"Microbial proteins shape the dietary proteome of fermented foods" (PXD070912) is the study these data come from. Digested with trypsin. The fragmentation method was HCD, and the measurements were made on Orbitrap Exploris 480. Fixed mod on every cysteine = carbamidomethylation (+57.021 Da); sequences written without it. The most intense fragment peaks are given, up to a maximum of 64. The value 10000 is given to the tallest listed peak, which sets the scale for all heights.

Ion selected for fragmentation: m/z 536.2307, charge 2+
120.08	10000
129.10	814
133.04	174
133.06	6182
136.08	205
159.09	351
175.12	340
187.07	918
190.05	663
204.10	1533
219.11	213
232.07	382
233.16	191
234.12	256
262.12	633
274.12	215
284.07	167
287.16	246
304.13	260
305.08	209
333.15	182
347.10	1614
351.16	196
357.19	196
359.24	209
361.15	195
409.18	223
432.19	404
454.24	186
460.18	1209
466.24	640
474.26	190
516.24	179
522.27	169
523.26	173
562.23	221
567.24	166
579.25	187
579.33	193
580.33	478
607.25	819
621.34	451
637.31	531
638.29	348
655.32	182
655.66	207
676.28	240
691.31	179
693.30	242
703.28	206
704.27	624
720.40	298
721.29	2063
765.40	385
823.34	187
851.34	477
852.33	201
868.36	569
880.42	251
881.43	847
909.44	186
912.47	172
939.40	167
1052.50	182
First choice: CADLFNFAN
Reliability: 99%
Modifications: only the fixed ones
Monoisotopic mass: 1070.4491 Da
Explained intensity: 71%
Bonds covered: 7 of 8
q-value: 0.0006
Precursor neutral mass: 1070.447 Da
Specificity: one end was not made by the enzyme
Stretches of unproven order: C1-A2
Explained peaks:
120.08	Imm-F
133.06	y(1)
721.29	b(6)
347.10	b(3)
204.10	y(2)
460.18	b(4)
187.07	y(2)-NH3
607.25	b(5)
262.12	internal-FN
704.27	b(6)-NH3
868.36	b(7)
851.34	b(7)-NH3
432.19	a(4)
232.07	b(2)
234.12	internal-FN-CO
693.30	a(6)
219.11	internal-FA
703.28	b(6)-H2O
351.16	y(3)
333.15	y(3)-H2O
133.04	a(1)
522.27	internal-LFNF
939.40	b(8)